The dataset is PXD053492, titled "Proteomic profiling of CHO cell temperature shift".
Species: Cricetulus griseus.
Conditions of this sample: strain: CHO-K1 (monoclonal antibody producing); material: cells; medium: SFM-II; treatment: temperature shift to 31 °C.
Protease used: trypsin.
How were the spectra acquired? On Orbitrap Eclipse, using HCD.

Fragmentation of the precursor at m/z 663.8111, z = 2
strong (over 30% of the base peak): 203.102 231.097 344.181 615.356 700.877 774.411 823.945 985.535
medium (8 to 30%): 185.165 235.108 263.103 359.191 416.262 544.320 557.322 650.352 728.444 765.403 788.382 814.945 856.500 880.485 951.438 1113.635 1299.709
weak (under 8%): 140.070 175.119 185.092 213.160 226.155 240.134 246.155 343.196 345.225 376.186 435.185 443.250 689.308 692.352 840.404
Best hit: DFIYVSQDPKD (prob. 75%)
Neutral mass: 1325.608 Da
Annotation: 263.103 is b2+ | 359.191 is y3+ | 951.438 is y8+ | 235.108 is a2+ | 788.382 is y7+ | 689.308 is y6+ | 376.186 is b3+